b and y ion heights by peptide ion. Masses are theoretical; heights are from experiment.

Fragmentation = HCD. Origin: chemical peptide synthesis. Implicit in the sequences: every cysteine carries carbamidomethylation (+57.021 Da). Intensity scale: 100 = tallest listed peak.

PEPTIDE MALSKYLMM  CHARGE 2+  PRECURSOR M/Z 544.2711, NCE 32
150.058 62 y1
203.085 100 b2
281.099 46 y2
316.169 19 b3
685.341 22 y5
694.359 24 b6
772.373 50 y6
807.443 42 b7
885.457 46 y7
938.484 10 b8
956.494 32 y8

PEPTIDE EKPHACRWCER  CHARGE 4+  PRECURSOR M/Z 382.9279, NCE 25
175.119 11 y1
246.632 2 b4^2
304.162 2 y2
346.485 2 y7^3
392.171 24 y8^3
403.690 4 y5^2
424.522 100 y9^3
452.198 2 b10^3
464.192 4 y3
467.221 6 y10^3
483.705 22 y6^2
492.257 2 b4
519.224 69 y7^2
587.753 21 y8^2
636.280 6 y9^2
650.271 2 y4

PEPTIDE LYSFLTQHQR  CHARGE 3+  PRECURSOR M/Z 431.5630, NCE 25
175.119 12 y1
277.155 15 b2
303.178 10 y2
335.175 9 y5^2
391.717 24 y6^2
440.236 14 y3
465.251 19 y7^2
508.767 100 y8^2
568.295 13 y4
590.299 42 y9^2
669.343 35 y5
782.427 19 y6
929.495 6 y7
1016.527 1 y8

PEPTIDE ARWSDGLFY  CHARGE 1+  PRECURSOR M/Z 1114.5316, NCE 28
228.146 3 b2
414.225 2 b3
501.257 2 b4
616.284 100 b5
701.314 3 y6
786.389 3 b7
887.393 2 y7
933.458 14 b8

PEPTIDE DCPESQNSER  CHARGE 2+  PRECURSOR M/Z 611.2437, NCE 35
175.119 9 y1
276.065 19 b2
391.194 2 y3
473.715 44 y8^2
505.237 6 y4
633.295 8 y5
720.327 40 y6
849.370 15 y7
946.422 100 y8

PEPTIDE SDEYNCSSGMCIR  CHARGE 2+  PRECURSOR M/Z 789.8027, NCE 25
175.119 36 y1
203.066 32 b2
288.203 11 y2
332.109 75 b3
448.234 38 y3
495.172 16 b4
579.274 15 y4
609.215 29 b5
624.252 13 y10^2
636.296 54 y5
723.328 44 y6
769.246 18 b6
810.360 80 y7
970.390 74 y8
1084.433 100 y9
1247.497 30 y10

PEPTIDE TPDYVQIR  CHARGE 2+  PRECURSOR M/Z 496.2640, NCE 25
175.119 3 y1
199.108 11 b2
258.169 1 y4^2
288.203 3 y2
314.135 7 b3
339.700 1 y5^2
397.214 1 y6^2
416.262 11 y3
445.740 100 y7^2
477.198 4 b4
515.330 19 y4
576.266 2 b5
678.393 15 y5
704.325 1 b6
793.420 30 y6
817.409 1 b7
890.473 6 y7

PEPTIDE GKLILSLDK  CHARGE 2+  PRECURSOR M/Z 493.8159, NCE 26
147.113 6 y1
186.124 58 b2
262.140 7 y2
299.208 23 b3
375.224 4 y3
412.292 13 b4
462.256 18 y4
465.305 5 y8^2
525.376 6 b5
575.340 41 y5
612.408 2 b6
688.424 59 y6
725.492 2 b7
801.508 100 y7
840.519 6 b8